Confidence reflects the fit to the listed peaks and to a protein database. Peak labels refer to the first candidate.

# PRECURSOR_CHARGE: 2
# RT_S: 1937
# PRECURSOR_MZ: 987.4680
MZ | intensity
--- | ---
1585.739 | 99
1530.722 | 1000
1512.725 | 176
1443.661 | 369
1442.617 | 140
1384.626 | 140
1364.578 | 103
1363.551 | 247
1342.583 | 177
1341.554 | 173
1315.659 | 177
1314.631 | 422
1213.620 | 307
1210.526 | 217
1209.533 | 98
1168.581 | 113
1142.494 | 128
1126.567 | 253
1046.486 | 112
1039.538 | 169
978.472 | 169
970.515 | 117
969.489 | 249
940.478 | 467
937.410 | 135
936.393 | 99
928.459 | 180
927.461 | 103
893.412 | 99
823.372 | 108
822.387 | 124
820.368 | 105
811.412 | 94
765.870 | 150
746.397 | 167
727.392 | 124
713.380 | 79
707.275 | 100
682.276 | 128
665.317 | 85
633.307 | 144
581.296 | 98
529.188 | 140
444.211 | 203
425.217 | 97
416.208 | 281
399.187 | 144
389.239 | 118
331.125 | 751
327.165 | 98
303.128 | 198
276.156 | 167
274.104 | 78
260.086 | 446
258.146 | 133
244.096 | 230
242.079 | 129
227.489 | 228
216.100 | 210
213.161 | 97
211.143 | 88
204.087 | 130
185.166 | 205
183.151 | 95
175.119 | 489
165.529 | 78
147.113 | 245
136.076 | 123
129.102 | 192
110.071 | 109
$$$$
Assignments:
* 1530.722 = y14
* 331.125 = b4
* 940.478 = y8
* 260.086 = b3
* 1314.631 = y12
* 1213.620 = y11
* 1126.567 = y10
* 147.113 = y1
* 1210.526 = b13-H2O
* 444.211 = b5
* 303.128 = a4
* 129.102 = y1-H2O
* 1512.725 = y14-H2O
* 1039.538 = y9
* 978.472 = parent-H2O(2+)
* 276.156 = y2
* 746.397 = y6
* 765.870 = y14(2+)
* 633.307 = y5
* 258.146 = y2-H2O
* 242.079 = b3-H2O
* 389.239 = y3
* 110.071 = immonium H
* 274.104 = internal SDA
Rank 1: GSDAISETSSVGHIEDLEK (confidence 0.99)
Elemental formula: C81H132N22O35
Monoisotopic mass: 1972.9225 Da
Mass error: -0.6 ppm
Share of listed intensity explained: 48%
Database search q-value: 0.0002
Taxon: Bos taurus

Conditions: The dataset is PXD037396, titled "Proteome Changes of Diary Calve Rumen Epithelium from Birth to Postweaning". The sample was sourced from Bos taurus. Sample conditions: strain: Holstein; material: rumen epithelium. Protein cleavage by trypsin. Instrument and fragmentation method: Q Exactive HF, HCD.